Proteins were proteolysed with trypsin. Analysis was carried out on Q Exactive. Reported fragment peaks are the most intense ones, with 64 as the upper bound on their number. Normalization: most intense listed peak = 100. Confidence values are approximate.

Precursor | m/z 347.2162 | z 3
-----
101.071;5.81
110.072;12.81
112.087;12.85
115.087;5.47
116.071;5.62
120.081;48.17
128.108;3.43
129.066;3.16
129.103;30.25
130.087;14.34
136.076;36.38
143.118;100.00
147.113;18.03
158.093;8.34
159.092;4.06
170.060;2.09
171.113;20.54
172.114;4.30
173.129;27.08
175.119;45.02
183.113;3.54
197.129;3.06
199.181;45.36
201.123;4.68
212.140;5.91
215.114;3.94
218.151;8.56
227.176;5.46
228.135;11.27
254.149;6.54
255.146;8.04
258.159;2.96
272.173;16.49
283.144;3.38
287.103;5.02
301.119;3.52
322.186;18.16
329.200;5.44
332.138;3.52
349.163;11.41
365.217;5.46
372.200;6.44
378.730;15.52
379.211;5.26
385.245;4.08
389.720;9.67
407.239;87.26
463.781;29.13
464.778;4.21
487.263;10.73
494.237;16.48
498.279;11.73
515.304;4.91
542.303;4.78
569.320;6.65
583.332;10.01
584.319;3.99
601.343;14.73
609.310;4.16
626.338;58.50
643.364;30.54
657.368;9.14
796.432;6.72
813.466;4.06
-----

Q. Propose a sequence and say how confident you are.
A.
  LLGIGASRPR (99%)

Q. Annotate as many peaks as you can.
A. 101.07 [GA-28 internal]; 112.09 [Imm-R-17]; 129.07 [GA internal]; 143.12 [LG-28 internal]; 158.09 [y1-17]; 171.11 [LG internal]; 172.11 [LG internal iso1]; 175.12 [y1]; 199.18 [a2]; 227.18 [b2]; 228.14 [GIG internal]; 255.15 [y2-17]; 258.16 [y4(2+)]; 272.17 [y2]; 322.19 [y6(2+)]; 372.20 [GASR internal]; 378.73 [y7(2+)]; 407.24 [y8(2+)]; 463.78 [y9(2+)]; 498.28 [y4-17]; 515.30 [y4]; 569.32 [y5-17]; 626.34 [y6-17]; 643.36 [y6]; 813.47 [y8]

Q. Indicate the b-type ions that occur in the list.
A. b2.

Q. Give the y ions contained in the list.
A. y1, y2, y4, y6, y7, y8 and y9.

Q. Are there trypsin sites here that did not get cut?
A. The peptide contains none.

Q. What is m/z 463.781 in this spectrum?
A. For m/z 463.781, the assignment is y9(2+): the last 9 residues (LGIGASRPR), charge 2+.